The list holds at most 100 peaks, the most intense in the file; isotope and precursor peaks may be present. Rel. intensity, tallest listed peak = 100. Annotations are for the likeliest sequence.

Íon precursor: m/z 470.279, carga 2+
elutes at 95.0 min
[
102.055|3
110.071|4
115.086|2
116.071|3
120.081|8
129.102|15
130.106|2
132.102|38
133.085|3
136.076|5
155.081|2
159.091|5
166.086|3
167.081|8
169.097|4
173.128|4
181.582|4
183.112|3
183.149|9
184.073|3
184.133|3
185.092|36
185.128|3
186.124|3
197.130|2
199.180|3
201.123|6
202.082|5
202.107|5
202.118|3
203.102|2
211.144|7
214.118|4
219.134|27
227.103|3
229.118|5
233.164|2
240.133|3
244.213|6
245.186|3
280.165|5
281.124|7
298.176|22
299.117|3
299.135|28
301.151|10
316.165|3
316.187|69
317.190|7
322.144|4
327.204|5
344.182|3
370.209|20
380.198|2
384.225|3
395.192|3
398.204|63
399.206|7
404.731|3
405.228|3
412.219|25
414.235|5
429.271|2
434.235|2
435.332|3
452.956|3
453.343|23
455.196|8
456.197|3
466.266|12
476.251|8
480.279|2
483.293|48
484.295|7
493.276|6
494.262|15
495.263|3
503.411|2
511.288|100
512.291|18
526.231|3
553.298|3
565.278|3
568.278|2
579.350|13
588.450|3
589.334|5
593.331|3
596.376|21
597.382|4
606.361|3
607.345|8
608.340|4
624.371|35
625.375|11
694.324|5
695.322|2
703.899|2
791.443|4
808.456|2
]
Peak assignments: 132.102 y1 +L, 219.134 y2 +S, 316.187 y3 +P, 429.271 y4 +L, 211.144 b2 +LP, 298.176 b3 +S, 412.219 b4 +N, 511.288 b5 +V, 624.371 b6 +L, 808.456 b8 +PS, 201.123 y2-H2O, 280.165 b3-H2O, 395.192 b4-NH3, 493.276 b5-H2O, 494.262 b5-NH3, 606.361 b6-H2O, 607.345 b6-NH3, 183.149 a2, 384.225 a4, 483.293 a5, 596.376 a6, 167.081 PS-H2O internal, 184.073 SN-H2O internal, 185.092 PS internal, 186.124 NV-CO internal, 202.082 SN internal, 214.118 NV internal, 281.124 PSN-H2O internal, 299.135 PSN internal, 301.151 SNV internal, 327.204 NVL internal, 398.204 PSNV internal, 414.235 SNVL internal, 608.340 PSNVLP internal, 317.190 y3 isotope, 399.206 PSNV internal isotope, 484.295 a5 isotope, 495.263 b5-NH3 isotope, 512.291 b5 isotope, 597.382 a6 isotope, 625.375 b6 isotope
Suggested sequence: LPSNVLPSL
Conf.: 0.98
Mods: none
Formula: C43H74N10O13
Bonds covered: 7 of 8
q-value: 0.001
Protein match: Deoxyribonuclease-1-like 1 (DNASE1L1, P49184)
Protein's organism: Homo sapiens
Measured neutral mass: 938.543 Da
Residues whose order the peaks leave open: L1-P2

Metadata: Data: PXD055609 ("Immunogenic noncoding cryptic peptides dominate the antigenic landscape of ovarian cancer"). The sample derives from Homo sapiens. Sample details: clinical group: metastatic ovarian cancer; extract: HLA class I immunopeptidome. Proteolytic digestion was not part of the sample preparation. The fragmentation method was HCD, and the measurements were made on Orbitrap Eclipse.